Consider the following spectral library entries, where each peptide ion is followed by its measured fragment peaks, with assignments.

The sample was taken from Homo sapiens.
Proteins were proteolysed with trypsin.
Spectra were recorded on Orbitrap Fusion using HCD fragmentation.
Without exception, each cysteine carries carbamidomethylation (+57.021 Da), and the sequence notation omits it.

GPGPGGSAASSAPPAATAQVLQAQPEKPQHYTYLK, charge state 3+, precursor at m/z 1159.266
-----
337.185 → 4 (int. APPA)
355.197 → 4 (int. PEK)
366.175 → 6 (b5)
405.187 → 5 (b6-H2O)
420.223 → 4
423.195 → 8 (b6)
492.218 → 6 (b7-H2O)
506.301 → 7 (y4-H2O)
524.305 → 5 (y4)
545.247 → 5
563.262 → 8 (b8-H2O)
581.270 → 7 (b8)
634.297 → 11 (b9-H2O)
637.337 → 9
652.299 → 6 (b9)
668.306 → 5
687.358 → 6 (y5)
694.325 → 5
694.827 → 5
702.876 → 8
721.323 → 5 (b10-H2O)
736.386 → 5
739.334 → 6 (b10)
757.880 → 4 (y12-NH3++)
758.369 → 4
808.374 → 8 (b11-H2O)
816.901 → 10
817.406 → 11
826.359 → 4 (b11)
861.384 → 7
862.372 → 4
879.400 → 16 (b12-H2O)
882.990 → 5
897.409 → 32 (b12)
922.481 → 4 (y15++)
972.992 → 5
973.488 → 7
1049.550 → 22 (y8)
1051.528 → 6
1089.251 → 12
1089.885 → 11
1102.590 → 9
1108.223 → 7
1111.220 → 6
1122.555 → 4
1126.520 → 5
1138.548 → 5
1140.570 → 6
1141.571 → 10
1142.574 → 16
1143.592 → 9
1144.536 → 6 (b15-H2O)
1145.555 → 5
1147.571 → 7
1150.571 → 13
1152.037 → 6
1153.575 → 23 (p-NH3+++)
1176.625 → 6
1177.650 → 9 (y9)
1178.631 → 6
1217.625 → 7
1233.583 → 6 (b16)
1242.149 → 6
1257.583 → 5
1258.628 → 5
1281.657 → 6 (y23-NH3++)
1290.170 → 29 (y23++)
1290.675 → 100
1326.209 → 17
1369.704 → 17
1370.235 → 16
1387.671 → 4 (b18-H2O)
1403.740 → 46 (y11)
1404.739 → 49 (y11 isotope)
1406.723 → 7
1412.723 → 7 (y26++)
1413.223 → 32
1448.242 → 5 (y27++)
1448.742 → 22
1477.228 → 4
1484.261 → 18
1514.767 → 9 (y12-NH3)
1515.768 → 10 (y12-NH3 isotope)
1527.766 → 11
1531.781 → 6 (y12)
1533.755 → 5 (b19)
1556.296 → 9
1584.784 → 4 (y13-H2O)
1585.792 → 5 (y13-NH3)
1602.826 → 10 (y13)
1603.838 → 13 (y13 isotope)
1604.816 → 6
1633.779 → 4
1661.823 → 10
1713.839 → 5 (y14-NH3)
1728.813 → 5 (b21-NH3)
1730.863 → 7 (y14)
1843.953 → 5 (y15)
1844.974 → 12
1845.945 → 6
-----
Match confidence: 99%

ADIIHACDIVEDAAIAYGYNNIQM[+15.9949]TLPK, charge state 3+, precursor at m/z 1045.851
-----
226.156 → 13 (y2-H2O)
229.119 → 8 (int. DI)
244.167 → 100 (y2)
245.078 → 10 (int. ED)
258.110 → 7 (int. DAA)
316.118 → 12 (int. EDA)
344.146 → 17 (int. VED)
357.251 → 18 (y3)
387.152 → 8 (int. EDAA)
458.302 → 12 (y4)
491.249 → 9
505.246 → 12 (b9++)
540.779 → 7
550.304 → 9 (b5)
554.777 → 28 (b10++)
605.336 → 20 (y5)
619.297 → 19 (b11++)
621.341 → 12 (b6)
656.301 → 7
662.800 → 8
667.811 → 7 (b12-H2O++)
676.813 → 94 (b12++)
689.827 → 8
690.329 → 8
691.319 → 11
698.334 → 22
703.326 → 8 (b13-H2O++)
712.330 → 83 (b13++)
716.368 → 9 (y6-NH3)
725.337 → 7
729.363 → 9 (y12++)
733.396 → 33 (y6)
733.852 → 9
734.381 → 13
739.343 → 7
747.850 → 46 (b14++)
756.352 → 8 (y13-NH3++)
779.355 → 7
781.381 → 10 (b7)
796.371 → 8
804.401 → 14 (b15++)
831.412 → 7
846.474 → 11 (y7)
854.421 → 11
896.375 → 19
897.409 → 11
924.426 → 8
940.378 → 7
960.526 → 23 (y8)
981.497 → 13
1001.480 → 8
1002.464 → 7
1009.479 → 74 (b9)
1011.473 → 10
1013.530 → 8
1027.550 → 8
1034.469 → 8
1035.497 → 10
1037.525 → 11
1074.566 → 44 (y9)
1080.532 → 8
1082.464 → 7
1108.550 → 65 (b10)
1151.565 → 7
1173.632 → 11 (y10-CH4SO)
1195.552 → 7
1196.544 → 9
1202.582 → 7
1214.573 → 9
1230.647 → 37 (y11-CH4SO)
1237.612 → 58 (b11)
1268.588 → 10
1276.637 → 7 (y11-H2O)
1277.632 → 15 (y11-NH3)
1294.653 → 98 (y11)
1308.629 → 10
1352.619 → 28 (b12)
1354.652 → 7
1374.684 → 35
1393.719 → 31 (y12-CH4SO)
1395.682 → 11
1423.656 → 37 (b13)
1424.681 → 24
1440.694 → 13 (y12-NH3)
1457.715 → 72 (y12)
1464.747 → 20 (y13-CH4SO)
1466.726 → 13 (y26-NH3++)
1467.702 → 9
1476.713 → 9
1487.747 → 11
1494.702 → 95 (b14)
1511.722 → 9 (y13-NH3)
1528.759 → 53 (y13)
1577.835 → 10 (y14-CH4SO)
1607.776 → 41 (b15)
1641.828 → 11 (y14)
1642.859 → 9
1678.816 → 32 (b16)
1680.840 → 11
1841.887 → 9 (b17)
-----
Match confidence: 99%